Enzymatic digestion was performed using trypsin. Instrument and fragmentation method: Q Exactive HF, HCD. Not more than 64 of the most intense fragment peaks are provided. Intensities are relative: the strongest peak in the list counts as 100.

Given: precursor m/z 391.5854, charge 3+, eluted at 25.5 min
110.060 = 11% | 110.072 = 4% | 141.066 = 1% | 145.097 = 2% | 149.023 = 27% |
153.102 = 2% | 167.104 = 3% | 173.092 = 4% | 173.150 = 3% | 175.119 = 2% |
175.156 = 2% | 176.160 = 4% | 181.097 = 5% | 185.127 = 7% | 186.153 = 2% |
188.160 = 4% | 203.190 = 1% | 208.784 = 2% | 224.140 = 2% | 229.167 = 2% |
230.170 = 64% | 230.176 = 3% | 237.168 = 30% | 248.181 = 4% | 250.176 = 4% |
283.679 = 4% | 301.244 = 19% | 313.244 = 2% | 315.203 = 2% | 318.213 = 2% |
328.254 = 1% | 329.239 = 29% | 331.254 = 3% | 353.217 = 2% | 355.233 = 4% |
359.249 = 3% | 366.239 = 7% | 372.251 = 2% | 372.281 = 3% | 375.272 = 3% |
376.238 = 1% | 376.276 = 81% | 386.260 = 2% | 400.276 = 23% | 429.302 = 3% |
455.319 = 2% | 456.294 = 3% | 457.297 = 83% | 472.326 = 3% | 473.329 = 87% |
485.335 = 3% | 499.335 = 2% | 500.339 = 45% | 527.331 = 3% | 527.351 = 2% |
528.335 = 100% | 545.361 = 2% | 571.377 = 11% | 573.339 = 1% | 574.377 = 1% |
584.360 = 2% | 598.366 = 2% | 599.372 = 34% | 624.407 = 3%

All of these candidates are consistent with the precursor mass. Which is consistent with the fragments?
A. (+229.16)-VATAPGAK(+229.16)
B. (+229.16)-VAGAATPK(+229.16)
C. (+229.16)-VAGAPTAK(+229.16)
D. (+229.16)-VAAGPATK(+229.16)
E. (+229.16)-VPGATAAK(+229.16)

B
b and y ions matched: 3 for A, 9 for B, 5 for C, 4 for D and 2 for E.

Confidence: 0.99
Peak annotations: 376.276: y1; 473.329: y2; 237.168: y2(2+); 574.377: y3; 329.239: b1; 400.276: b2; 457.297: b3; 528.335: b4; 599.372: b5; 359.249: y1-NH3; 455.319: y2-H2O; 301.244: a1; 372.281: a2; 429.302: a3; 500.339: a4; 571.377: a5; 145.097: int AT-CO; 173.092: int AT; 230.170: tag ion